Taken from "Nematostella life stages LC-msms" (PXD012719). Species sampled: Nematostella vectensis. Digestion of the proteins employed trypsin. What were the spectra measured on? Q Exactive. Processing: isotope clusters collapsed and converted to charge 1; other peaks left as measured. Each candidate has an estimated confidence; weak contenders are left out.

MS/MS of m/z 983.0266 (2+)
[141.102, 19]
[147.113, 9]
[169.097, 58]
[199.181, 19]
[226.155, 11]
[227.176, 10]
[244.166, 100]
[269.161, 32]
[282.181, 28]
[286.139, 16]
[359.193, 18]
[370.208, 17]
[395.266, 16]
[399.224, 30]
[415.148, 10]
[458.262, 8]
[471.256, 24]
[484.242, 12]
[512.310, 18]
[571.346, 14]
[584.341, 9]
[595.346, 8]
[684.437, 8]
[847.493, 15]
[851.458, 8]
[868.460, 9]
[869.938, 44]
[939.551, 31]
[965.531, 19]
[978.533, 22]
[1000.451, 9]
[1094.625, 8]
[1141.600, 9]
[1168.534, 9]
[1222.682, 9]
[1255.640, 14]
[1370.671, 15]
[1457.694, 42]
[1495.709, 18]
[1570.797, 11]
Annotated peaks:
y1 +K	147.11
y2 +P	244.17
y3 +D	359.19
y4 +V	458.26
y5 +L	571.35
y6 +L	684.44
y7 +Y	847.49
y8 +M	978.53
y9 +Y	1141.60
y10 +N	1255.64
y11 +D	1370.67
y12 +S	1457.69
y13 +L	1570.80
y15^2+ +PA	869.94
b2 +LL	227.18
b4 +PA	395.27
y2-18	226.16
a2	199.18
PA-28 internal	141.10
PA internal	169.10
LPA internal	282.18
PALSD internal	484.24
Candidate peptides:
  LLPALSDNYMYLLVDPK (firm)
Chemical formula: C92H145N19O26S
Intensity explained: 64%
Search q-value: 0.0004
Precursor neutral mass: 1964.039 Da